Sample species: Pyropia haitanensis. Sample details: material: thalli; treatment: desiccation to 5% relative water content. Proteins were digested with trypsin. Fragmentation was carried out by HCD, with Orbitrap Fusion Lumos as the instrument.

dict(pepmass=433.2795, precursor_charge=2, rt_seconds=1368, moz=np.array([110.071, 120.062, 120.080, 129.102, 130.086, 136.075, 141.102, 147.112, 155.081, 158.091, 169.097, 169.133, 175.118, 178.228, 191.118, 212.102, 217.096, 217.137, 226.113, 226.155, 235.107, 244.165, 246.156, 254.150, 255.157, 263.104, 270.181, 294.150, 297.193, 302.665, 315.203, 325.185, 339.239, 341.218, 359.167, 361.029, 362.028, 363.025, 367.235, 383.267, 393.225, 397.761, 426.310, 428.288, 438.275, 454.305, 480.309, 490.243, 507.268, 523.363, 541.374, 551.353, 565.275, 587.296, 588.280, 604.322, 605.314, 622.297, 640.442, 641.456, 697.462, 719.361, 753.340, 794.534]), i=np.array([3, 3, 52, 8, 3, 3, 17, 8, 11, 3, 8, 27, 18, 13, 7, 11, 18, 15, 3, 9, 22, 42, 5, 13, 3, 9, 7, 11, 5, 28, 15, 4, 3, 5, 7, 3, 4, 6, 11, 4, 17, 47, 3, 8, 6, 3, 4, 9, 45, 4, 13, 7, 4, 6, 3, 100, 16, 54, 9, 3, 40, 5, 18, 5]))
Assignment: APGVLIAPK
Posterior probability: 0.99
Theoretical neutral mass: 864.5433 Da
Mass error: +1.3 ppm
Precursor neutral mass: 864.544 Da
Peaks accounted for: 147.112 [y1] | 244.165 [y2] | 315.203 [y3] | 428.288 [y4] | 541.374 [y5] | 640.442 [y6] | 697.462 [y7] | 397.761 [y8^2] | 169.097 [b2] | 325.185 [b4] | 438.275 [b5] | 551.353 [b6] | 129.102 [y1-H2O] | 130.086 [y1-NH3] | 226.155 [y2-H2O] | 297.193 [y3-H2O] | 141.102 [a2] | 523.363 [a6] | 254.150 [internal PGV] | 270.181 [internal GVL] | 367.235 [internal PGVL] | 383.267 [internal GVLI]